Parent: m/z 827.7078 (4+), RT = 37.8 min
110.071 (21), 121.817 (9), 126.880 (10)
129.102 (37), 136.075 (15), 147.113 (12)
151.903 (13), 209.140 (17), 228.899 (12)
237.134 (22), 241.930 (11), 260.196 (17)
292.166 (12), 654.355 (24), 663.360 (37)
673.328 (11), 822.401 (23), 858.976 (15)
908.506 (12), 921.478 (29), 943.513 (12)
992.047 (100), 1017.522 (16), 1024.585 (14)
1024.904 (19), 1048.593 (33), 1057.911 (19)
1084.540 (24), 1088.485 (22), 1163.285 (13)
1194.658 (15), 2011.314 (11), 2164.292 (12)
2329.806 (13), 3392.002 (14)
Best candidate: HVENITQVYKLPAVVAINRFPLDTEAELK - highly likely
Error: +1.4 ppm
Share of listed intensity explained: 64%
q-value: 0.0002
From protein: Formate--tetrahydrofolate ligase (fhs, A0A4P9C900)
Stretches of unproven order: H1-V2, E3-Q7, A13-E27
Labelled peaks:
y1: 147.113
y2: 260.196
y17(2+): 943.513
y18(2+): 992.047
y19(2+): 1048.593
b2: 237.134
b7: 822.401
b8: 921.478
b9: 1084.540
b11(2+): 663.360
y1-H2O: 129.102
y6-NH3: 673.328
b11-H2O(2+): 654.355
a2: 209.140
int. YK: 292.166
imm. H: 110.071
imm. Y: 136.075

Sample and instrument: Sample organism: Eubacterium maltosivorans. Proteolysis: trypsin. Fragmentation: HCD; instrument: Orbitrap Exploris 480.